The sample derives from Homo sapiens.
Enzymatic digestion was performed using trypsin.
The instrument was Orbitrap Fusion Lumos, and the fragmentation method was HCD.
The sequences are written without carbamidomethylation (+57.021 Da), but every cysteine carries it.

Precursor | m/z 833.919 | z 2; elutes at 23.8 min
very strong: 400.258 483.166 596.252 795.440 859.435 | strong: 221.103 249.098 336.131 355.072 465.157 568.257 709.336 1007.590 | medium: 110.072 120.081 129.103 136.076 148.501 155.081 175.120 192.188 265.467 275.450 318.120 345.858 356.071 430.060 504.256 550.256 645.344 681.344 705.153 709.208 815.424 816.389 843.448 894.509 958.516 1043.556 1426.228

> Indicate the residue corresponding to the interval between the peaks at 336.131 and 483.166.
The step is 147.035; methionine (M) with oxidation has residue mass 147.035 and matches it.

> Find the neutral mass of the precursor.
1665.823 Da, calculated as (m/z − 1.00728) × 2.

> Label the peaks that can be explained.
400.258: y4
859.435: y8
249.098: b2
336.131: b3
483.166: b4
596.252: b5
709.336: b6
129.103: y1-H2O
795.440: y8-CH4SO
894.509: y9-CH4SO
1007.590: y10-CH4SO
318.120: b3-H2O
465.157: b4-H2O
221.103: a2
568.257: a5
681.344: a6
155.081: internal PG
110.072: immonium H

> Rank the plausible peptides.
[Gln->pyro-Glu]-QHSM[Oxidation]ILVPM[Oxidation]NTPGVK (firm, 99%)

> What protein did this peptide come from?
Acyl-CoA dehydrogenase family member 11 (ACAD11, Q709F0), residues 566 to 580.

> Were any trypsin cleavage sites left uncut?
No site was missed.

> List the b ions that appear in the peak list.
b2, b3, b4, b5 and b6.